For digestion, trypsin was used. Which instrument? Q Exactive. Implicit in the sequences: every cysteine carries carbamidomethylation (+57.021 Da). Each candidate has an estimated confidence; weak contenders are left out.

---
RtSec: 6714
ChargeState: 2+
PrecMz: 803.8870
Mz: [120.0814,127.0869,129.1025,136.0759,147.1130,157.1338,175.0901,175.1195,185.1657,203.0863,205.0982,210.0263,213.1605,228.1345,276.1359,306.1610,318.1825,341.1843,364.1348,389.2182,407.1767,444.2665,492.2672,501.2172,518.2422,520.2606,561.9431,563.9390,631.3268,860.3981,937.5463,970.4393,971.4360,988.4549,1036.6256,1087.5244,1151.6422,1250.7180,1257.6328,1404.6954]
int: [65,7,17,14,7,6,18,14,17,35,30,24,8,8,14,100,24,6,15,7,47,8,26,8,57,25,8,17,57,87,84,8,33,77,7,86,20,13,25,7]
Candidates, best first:
  AMFGIVQGGDIPDMR [confident]
Modifications: none
Molecular formula: C69H111N19O21S2
Mass error: -3.0 ppm
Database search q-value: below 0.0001
Observed mass: 1605.759 Da
Assigned peaks: 306.1610 = y2; 860.3981 = y8; 1087.5244 = y10; 988.4549 = y9; 120.0814 = F immonium; 518.2422 = y4; 631.3268 = y5; 407.1767 = b4; 203.0863 = b2; 971.4360 = y9-NH3; 205.0982 = internal FG; 492.2672 = a5; 1257.6328 = y12; 520.2606 = b5; 318.1825 = internal FGI; 175.0901 = a2; 185.1657 = internal IV-CO; 175.1195 = y1; 213.1605 = internal IV; 501.2172 = y4-NH3; 970.4393 = y9-H2O; 228.1345 = internal VQ; 1404.6954 = y13